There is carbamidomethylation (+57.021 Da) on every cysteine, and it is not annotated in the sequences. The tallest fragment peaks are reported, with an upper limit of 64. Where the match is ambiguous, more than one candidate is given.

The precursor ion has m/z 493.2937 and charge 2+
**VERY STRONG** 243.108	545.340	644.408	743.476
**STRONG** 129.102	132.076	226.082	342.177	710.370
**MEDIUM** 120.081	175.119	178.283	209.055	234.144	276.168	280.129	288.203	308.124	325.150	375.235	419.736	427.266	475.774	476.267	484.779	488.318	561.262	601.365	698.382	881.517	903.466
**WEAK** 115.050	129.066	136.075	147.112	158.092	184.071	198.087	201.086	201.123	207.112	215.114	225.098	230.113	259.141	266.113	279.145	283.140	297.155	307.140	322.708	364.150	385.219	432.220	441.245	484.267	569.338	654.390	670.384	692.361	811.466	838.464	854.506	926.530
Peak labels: 175.119 [y1], 276.168 [y2], 375.235 [y3], 488.318 [y4], 545.340 [y5], 644.408 [y6], 322.708 [y6^2], 743.476 [y7], 243.108 [b2], 342.177 [b3], 441.245 [b4], 811.466 [b8], 158.092 [y1-NH3], 259.141 [y2-NH3], 854.506 [y8-NH3], 427.266 [y8-H2O^2], 225.098 [b2-H2O], 226.082 [b2-NH3], 325.150 [b3-NH3], 215.114 [a2], 484.779 [precursor-NH3^2], 201.123 [VT internal]
Possible peptides:
1. NQVVGLVTR - 99%
Formula: C42H76N14O13; Monoisotopic mass: 984.5716 Da; Precursor error: +1.2 ppm; Bond coverage: 7 of 8; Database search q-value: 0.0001; Protein match: H(+)/Cl(-) exchange transporter 7 (CLCN7, P51798); Location: 776-784

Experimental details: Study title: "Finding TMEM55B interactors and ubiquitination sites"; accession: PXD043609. The sample was prepared from Homo sapiens. The proteins underwent trypsin digestion. Mass spectrometer: Orbitrap Fusion Lumos. Fragmentation method: HCD.